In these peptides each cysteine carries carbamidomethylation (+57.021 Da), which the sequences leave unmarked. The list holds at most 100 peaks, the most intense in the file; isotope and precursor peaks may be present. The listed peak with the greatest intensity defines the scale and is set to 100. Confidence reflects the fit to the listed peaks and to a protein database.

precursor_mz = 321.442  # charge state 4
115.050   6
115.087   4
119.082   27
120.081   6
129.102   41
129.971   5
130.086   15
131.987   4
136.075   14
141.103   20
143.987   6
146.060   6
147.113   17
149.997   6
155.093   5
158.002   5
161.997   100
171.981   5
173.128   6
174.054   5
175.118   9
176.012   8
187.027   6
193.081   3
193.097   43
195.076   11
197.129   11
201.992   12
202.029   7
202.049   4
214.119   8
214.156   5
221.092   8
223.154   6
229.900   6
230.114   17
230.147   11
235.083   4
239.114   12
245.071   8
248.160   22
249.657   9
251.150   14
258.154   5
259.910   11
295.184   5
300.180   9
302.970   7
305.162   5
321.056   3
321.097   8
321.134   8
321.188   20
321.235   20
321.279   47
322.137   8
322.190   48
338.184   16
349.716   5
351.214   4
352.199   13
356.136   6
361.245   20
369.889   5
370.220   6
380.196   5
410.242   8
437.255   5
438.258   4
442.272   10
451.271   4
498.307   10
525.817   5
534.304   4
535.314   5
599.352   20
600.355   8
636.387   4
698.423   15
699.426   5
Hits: {"TQIK(gg)VTHLTK": 0.99}
Modified residues: a diglycine remnant of ubiquitin on K4; Matched intensity: 28%; Cleavages seen: 7 of 9; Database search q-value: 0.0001; Protein's organism: Mus musculus; Observed mass: 1281.739 Da; Order not shown by the fragments: T1-Q2, I3-K4
Marked peaks:
y1-H2O 129.102
y2 248.160
y5 599.352
y3 361.245
b2 230.114
y1 147.113
internal VTH 338.184
y1-NH3 130.086
y6 698.423
internal THL 352.199
y2-H2O 230.147
y4 498.307
y4++ 249.657
y5++ 300.180
y5 13C 600.355
y6 13C 699.426
y6++ 349.716
internal VTHL 451.271

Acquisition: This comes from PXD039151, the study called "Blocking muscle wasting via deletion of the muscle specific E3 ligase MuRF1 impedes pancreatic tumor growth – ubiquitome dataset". This one is from Mus musculus. Experimental condition: material: tibialis anterior muscle (pooled); extract: diGly (K-ε-GG) ubiquitin remnant peptide enrichment. Digest: trypsin. The instrument in this experiment was Orbitrap Fusion Lumos; ions were fragmented by HCD.